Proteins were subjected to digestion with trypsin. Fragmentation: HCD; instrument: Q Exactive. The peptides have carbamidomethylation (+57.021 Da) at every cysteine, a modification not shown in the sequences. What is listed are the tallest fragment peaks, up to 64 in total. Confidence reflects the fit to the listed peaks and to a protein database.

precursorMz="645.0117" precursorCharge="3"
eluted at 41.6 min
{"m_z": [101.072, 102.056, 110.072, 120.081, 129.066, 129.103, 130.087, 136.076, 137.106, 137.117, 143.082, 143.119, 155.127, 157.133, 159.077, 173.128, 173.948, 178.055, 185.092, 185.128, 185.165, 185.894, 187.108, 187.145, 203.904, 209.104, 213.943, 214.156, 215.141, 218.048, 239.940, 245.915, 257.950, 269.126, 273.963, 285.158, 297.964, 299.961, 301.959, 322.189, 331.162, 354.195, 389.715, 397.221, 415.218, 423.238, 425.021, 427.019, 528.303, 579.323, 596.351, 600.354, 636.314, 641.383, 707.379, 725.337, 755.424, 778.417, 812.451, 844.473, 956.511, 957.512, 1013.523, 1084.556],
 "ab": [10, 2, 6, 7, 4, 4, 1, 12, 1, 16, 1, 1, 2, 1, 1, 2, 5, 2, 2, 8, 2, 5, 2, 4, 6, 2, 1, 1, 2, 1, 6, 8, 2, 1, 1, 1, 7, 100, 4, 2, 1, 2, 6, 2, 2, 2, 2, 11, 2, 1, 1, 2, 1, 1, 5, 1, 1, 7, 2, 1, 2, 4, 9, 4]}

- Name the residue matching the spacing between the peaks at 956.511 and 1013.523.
  The interval measures 57.012 and matches glycine (G), residue mass 57.021.

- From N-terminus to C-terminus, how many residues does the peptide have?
  Number of residues: 20.

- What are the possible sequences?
  1. AHLTVGQAAAGGSGNLLTER[Label:13C(6)15N(4)], probability 0.99

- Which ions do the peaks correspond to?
  101.072,imm(Q)
1013.523,y10
185.128,y1
778.417,b8
389.715,b8++
110.072,imm(H)
707.379,b7
1084.556,y11
354.195,b7++
322.189,b3
528.303,y4
812.451,y7
102.056,imm(E)
956.511,y9
415.218,y3
209.104,b2
423.238,b4
579.323,b6
641.383,y5
755.424,y6
285.158,int(VGQ)